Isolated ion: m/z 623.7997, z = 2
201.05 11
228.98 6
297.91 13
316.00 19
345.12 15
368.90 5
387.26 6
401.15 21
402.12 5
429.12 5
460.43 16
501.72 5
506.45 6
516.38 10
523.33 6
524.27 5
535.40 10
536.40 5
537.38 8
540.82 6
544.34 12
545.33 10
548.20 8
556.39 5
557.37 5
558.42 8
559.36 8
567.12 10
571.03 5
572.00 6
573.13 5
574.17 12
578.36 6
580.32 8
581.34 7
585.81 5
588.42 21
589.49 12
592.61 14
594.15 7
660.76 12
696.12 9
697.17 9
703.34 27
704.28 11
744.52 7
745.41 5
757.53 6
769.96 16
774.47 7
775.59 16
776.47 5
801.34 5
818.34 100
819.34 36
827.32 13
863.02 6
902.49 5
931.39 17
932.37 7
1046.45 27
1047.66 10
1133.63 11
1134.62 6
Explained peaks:
- y3, 345.12
- y4, 460.43
- y5, 588.42
- y6, 703.34
- y7, 818.34
- y8, 931.39
- y9, 1046.45
- y10, 1133.63
- b2, 201.05
- b3, 316.00
- b4, 429.12
- b5, 544.34
- b8, 902.49
- y7-NH3, 801.34
- y10-H2O++, 558.42
- a4, 401.15
- y6 13C, 704.28
- y7 13C, 819.34
- y8 13C, 932.37
- y10 13C, 1134.62
Candidate: LSDIDDQDGLR (confidence 0.99)
Modified residues: none
Error: +0.9 ppm
Matched intensity: 52%
Bond coverage: 8 of 10
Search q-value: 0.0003
Order not fixed by the main ion series: G9-R11

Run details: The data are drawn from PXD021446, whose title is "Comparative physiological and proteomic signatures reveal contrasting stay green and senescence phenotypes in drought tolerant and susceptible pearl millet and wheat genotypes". Organisms in this study: Triticum aestivum and [Pennisetum] glaucum subsp. monodii. SDS/phenol protein extraction, SDS-PAGE pre-fractionation, in-gel trypsin digestion; 1 µg peptides on EASY-Spray C18 50 cm column, 90 min gradient, nESI-MS/MS on LTQ Orbitrap Elite, top-20 CID data-dependent acquisition; NSAF label-free quantification. Sample details: extract: total protein, SDS-PAGE pre-fractionated, in-gel tryptic digest. Proteins were proteolysed with trypsin. Mass spectrometer LTQ Orbitrap Elite, fragmentation CID. Low-resolution MS/MS; allow 0.5 m/z on fragment masses.